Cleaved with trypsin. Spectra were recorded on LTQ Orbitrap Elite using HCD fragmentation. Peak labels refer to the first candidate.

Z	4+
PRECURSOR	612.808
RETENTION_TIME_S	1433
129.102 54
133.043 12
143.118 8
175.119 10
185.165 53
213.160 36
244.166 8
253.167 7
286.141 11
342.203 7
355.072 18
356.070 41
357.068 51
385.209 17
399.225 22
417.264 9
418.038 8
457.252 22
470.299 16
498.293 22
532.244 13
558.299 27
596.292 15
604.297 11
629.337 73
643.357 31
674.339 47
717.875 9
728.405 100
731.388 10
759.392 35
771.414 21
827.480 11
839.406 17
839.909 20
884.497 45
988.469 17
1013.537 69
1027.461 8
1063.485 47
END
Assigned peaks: y1 +R 175.119, y9 1063.485, y9 2+ 532.244, y10 2+ +K 596.292, y12 2+ +GV 674.339, y14 2+ +GI 759.392, y15 2+ +C(+57.02) 839.406, b3 +IRF 417.264, b5 +PE 643.357, b6 +Q 771.414, b8 +C(+57.02)G 988.469, b2-NH3 253.167, immonium C(cam) 133.043, y15 2+ 13C 839.909
Possible identities:
1. IRFPEQC(+57.02)GIGVKPC(+57.02)SEEGTKR - probable, 90%
Modifications: carbamidomethylation on C7 and carbamidomethylation on C14
Elemental formula: C103H170N32O33S2
Explained intensity: 28%
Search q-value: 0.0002
Observed mass: 2447.203 Da
Residues the ladder does not order: I1-F3, P4-E5, G10-V11, P13-K20